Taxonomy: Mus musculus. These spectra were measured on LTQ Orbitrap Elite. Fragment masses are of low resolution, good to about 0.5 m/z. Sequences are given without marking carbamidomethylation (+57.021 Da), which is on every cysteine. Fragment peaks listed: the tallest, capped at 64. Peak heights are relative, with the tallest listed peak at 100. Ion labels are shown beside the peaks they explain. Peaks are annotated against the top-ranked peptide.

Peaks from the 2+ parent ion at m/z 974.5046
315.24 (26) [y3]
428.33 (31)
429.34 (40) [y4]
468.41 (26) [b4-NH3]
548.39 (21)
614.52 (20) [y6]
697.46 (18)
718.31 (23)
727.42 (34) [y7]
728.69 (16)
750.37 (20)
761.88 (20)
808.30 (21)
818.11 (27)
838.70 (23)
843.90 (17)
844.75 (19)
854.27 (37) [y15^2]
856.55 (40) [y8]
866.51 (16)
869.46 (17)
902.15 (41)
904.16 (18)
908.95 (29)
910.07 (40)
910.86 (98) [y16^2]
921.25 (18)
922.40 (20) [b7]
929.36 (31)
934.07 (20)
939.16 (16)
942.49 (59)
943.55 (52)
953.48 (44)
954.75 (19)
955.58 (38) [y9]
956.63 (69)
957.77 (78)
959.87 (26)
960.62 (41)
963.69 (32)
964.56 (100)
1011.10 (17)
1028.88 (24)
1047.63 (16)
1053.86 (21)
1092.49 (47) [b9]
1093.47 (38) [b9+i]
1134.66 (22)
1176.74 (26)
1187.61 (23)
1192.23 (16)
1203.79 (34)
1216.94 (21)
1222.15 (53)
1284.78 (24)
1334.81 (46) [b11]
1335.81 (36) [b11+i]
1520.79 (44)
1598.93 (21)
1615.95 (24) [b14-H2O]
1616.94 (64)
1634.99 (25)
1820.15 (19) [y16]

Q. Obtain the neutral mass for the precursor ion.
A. Neutral mass: 1946.995 Da; formula: (m/z − 1.00728) × 2.

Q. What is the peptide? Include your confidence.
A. KLENCNYAVELGKNPAK
ID confidence: high, 99%

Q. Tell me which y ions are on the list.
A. y3, y4, y6, y7, y8, y9, y15 and y16.